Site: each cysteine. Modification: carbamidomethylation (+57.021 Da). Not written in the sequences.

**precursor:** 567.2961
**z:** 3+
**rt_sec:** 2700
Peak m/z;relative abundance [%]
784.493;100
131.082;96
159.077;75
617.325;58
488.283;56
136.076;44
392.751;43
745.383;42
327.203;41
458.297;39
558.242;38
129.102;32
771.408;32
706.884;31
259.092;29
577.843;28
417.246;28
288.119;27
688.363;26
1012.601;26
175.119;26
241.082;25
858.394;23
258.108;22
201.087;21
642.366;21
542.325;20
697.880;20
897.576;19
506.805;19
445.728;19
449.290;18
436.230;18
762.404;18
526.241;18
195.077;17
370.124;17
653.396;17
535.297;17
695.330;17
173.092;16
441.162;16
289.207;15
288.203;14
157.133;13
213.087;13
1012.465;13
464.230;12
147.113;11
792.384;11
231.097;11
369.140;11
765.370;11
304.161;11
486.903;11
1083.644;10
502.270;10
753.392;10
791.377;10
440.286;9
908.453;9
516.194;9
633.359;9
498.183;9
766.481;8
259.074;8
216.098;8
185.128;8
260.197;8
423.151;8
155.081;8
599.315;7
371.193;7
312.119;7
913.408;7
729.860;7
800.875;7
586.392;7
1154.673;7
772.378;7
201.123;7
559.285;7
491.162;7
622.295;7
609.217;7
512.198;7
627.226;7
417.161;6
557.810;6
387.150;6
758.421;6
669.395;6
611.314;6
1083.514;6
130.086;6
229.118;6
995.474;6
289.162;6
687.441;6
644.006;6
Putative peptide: SAEEEAADLPTKPTKI - confident, 99%
Formula: C73H122N18O28
Calculated monoisotopic mass: 1698.8676 Da
Precursor error: -0.7 ppm
Share of listed intensity explained: 44%
Bonds covered: 12 of 15
Protein: PEST proteolytic signal-containing nuclear protein (PCNP, Q8WW12)
Stretches of unproven order: S1-A2, P13-T14, K15-I16
Peak labels: 131.082 [a2]; 159.077 [b2]; 258.108 [internal-AAD]; 260.197 [y2]; 288.119 [b3]; 327.203 [internal-PTK]; 371.193 [internal-AADL]; 387.150 [internal-EAAD]; 392.751 [y7++]; 417.161 [b4]; 440.286 [y4-H2O]; 449.290 [y8++]; 458.297 [y4]; 506.805 [y9++]; 542.325 [y10++]; 577.843 [y11++]; 586.392 [y5]; 633.359 [y12-H2O++]; 642.366 [y12++]; 653.396 [internal-PTKPTK]; 687.441 [y6]; 697.880 [y13-H2O++]; 706.884 [y13++]; 762.404 [y14-H2O++]; 766.481 [y7-H2O]; 771.408 [y14++]; 784.493 [y7]; 897.576 [y8]; 1012.601 [y9]; 1083.644 [y10]; 1154.673 [y11]

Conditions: Sample: Homo sapiens. Sample conditions: clinical group: histologically normal; time: fetal; material: liver; extract: basic reversed-phase peptide fractionation; method: basic reversed-phase fractionation, LTQ Orbitrap Elite; fraction: 13. The fragments were produced by HCD.